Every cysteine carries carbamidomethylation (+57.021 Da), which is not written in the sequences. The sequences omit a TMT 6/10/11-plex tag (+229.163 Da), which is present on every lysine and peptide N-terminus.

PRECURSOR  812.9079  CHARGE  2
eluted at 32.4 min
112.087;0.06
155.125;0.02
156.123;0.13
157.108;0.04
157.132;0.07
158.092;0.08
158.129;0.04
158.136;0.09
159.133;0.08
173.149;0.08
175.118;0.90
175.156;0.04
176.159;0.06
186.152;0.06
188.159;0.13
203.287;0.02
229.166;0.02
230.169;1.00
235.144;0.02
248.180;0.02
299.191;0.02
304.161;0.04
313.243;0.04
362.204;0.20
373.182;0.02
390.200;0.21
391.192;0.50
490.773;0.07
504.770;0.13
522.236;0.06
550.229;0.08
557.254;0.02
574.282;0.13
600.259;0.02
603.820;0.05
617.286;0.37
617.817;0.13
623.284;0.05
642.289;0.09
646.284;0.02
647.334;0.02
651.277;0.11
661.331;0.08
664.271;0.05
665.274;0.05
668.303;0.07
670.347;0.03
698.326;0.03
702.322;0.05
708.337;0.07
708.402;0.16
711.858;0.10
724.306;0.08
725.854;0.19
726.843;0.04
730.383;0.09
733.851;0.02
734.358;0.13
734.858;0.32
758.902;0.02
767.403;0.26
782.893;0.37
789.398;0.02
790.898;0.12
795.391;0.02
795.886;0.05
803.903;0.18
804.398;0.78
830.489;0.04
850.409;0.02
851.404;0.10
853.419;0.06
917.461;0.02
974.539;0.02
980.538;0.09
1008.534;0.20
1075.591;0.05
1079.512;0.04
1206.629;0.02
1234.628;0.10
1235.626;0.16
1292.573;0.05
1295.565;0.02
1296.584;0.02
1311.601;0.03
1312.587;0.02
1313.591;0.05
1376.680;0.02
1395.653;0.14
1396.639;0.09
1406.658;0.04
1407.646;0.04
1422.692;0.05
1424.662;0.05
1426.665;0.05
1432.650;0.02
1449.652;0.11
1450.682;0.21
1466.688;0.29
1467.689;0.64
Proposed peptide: CCTKPESER
ID confidence: 0.99
Theoretical neutral mass: 1623.8115 Da
Error: -6.3 ppm
Explained intensity: 51%
Bond coverage: 7 of 8
Source protein: Albumin (ALB, P02769)
Residues: 460-468
Organism: Bos taurus
Residues whose order the peaks leave open: P5-E6
Interpreted peaks: 230.17: cleaved tag; 175.12: y1; 804.40: parent-NH3²⁺; 391.19: y3; 617.29: y5; 390.20: b1; 362.20: a1; 1008.53: b4; 725.85: b8²⁺; 803.90: parent-H2O²⁺; 1235.63: y8; 504.77: b4²⁺; 617.82: b6²⁺; 651.28: b3; 1234.63: b6; 980.54: a4; 158.09: y1-NH3; 550.23: b2; 661.33: b7²⁺; 112.09: Imm-R-NH3; 522.24: a2; 623.28: a3; 1075.59: y7; 304.16: y2; 157.11: y1-H2O; 1206.63: a6; 974.54: y6; 373.18: y3-H2O; 600.26: y5-NH3

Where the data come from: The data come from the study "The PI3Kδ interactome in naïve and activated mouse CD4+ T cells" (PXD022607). The sample comes from Mus musculus. Sample details: material: CD4+ T cell blasts; extract: streptavidin affinity purification; mixed: p110δ-AviTag vs control pull-down, unstimulated vs TCR-stimulated. Proteins were subjected to digestion with trypsin. Fragment spectra were generated by HCD and measured on Q Exactive Plus.